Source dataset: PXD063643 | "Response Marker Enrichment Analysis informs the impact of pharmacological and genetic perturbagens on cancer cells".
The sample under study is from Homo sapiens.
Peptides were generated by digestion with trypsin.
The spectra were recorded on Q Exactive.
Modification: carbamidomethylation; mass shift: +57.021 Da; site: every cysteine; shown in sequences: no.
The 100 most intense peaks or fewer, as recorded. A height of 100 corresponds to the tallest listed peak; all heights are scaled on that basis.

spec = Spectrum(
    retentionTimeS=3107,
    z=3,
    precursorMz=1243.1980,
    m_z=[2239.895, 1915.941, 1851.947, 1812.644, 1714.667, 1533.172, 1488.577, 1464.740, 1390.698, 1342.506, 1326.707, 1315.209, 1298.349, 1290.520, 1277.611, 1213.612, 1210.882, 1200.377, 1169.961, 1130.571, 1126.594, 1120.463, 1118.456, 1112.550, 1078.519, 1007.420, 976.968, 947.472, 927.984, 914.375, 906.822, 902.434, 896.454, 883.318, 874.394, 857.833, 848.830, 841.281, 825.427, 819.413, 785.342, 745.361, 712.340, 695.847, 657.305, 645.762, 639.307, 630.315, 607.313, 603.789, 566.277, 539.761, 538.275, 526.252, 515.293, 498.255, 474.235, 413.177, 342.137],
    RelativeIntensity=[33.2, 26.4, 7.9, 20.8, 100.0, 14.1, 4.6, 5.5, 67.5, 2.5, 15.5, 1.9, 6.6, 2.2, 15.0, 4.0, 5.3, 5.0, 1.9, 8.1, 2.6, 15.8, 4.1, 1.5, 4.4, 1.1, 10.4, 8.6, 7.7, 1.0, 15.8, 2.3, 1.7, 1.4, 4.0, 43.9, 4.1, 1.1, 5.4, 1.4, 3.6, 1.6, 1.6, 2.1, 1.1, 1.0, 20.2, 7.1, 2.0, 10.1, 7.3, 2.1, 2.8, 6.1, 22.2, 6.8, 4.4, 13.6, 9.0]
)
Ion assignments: b9++ (474.235), y4+ (515.293), internal-PEDAI (526.252), b10++ (539.761), b5+ (566.277), b11++ (603.789), y5+ (630.315), b12++ (639.307), y11++ (645.762), b13++ (695.847), b8+ (819.413), y15-H3PO4++ (857.833), y7+ (874.394), y15++ (906.822), y16-H3PO4++ (914.375), b9+ (947.472), y18-H3PO4++ (1007.420), b10+ (1078.519), y9+ (1118.456), y20-H3PO4++ (1120.463), b12-CH4SO+ (1213.612), b12+ (1277.611), y11+ (1290.520), b13+ (1390.698), y13-H3PO4+ (1488.577), y15-H3PO4+ (1714.667), y15+ (1812.644), b18-CH4SO+ (1851.947), b18+ (1915.941), y20-H3PO4+ (2239.895)
Top hit: M[Oxidation]LPHAPGVQMQAIPEDAIPEES[Phospho]GDEDEDDPDKR 98%
Modifications: oxidation on M1 and phosphorylation on S22 | Chemical formula: C151H236N41O63PS2 | Calculated monoisotopic mass: 3726.5703 Da | Neutral mass: 3726.572 Da | Order not fixed by the main ion series: M1-A5, P6-V8, P14-I18, P19-S22, G23-D24, E25-D26, E27-D28, P30-R33